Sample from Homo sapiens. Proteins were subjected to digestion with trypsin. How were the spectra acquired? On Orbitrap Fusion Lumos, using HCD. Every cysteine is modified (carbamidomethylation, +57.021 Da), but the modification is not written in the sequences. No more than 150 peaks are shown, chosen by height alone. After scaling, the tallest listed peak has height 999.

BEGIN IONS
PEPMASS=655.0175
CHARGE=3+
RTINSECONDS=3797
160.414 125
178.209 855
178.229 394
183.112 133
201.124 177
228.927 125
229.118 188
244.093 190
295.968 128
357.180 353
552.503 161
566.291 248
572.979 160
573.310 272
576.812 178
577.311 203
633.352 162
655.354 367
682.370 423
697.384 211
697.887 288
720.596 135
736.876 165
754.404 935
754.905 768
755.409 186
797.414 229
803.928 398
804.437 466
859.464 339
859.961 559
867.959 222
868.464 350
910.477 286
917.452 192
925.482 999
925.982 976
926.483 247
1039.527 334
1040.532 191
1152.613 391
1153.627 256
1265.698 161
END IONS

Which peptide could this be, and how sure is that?
IDQVNQLLELDHQK(gg)R
Certainty: 99%

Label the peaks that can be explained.
y4+ = 682.370, y5+ = 797.414, y6+ = 910.477, y7+ = 1039.527, y8+ = 1152.613, y8++ = 576.812, y9+ = 1265.698, y9++ = 633.352, y10++ = 697.384, y11++ = 754.404, y12++ = 803.928, y13++ = 867.959, y14++ = 925.482, b2+ = 229.118, b3+ = 357.180, y13-NH3++ = 859.464, a2+ = 201.124, int DQ = 244.093, y8++ M+1 = 577.311, y10++ M+1 = 697.887, y11++ M+1 = 754.905, y11++ M+2 = 755.409, y12++ M+1 = 804.437, y13-NH3++ M+1 = 859.961, y13++ M+1 = 868.464, y14++ M+1 = 925.982, y14++ M+2 = 926.483, y7+ M+1 = 1040.532

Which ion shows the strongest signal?
For m/z 925.482, the assignment is y14++: the last 14 residues (DQVNQLLELDHQKR), charge 2+.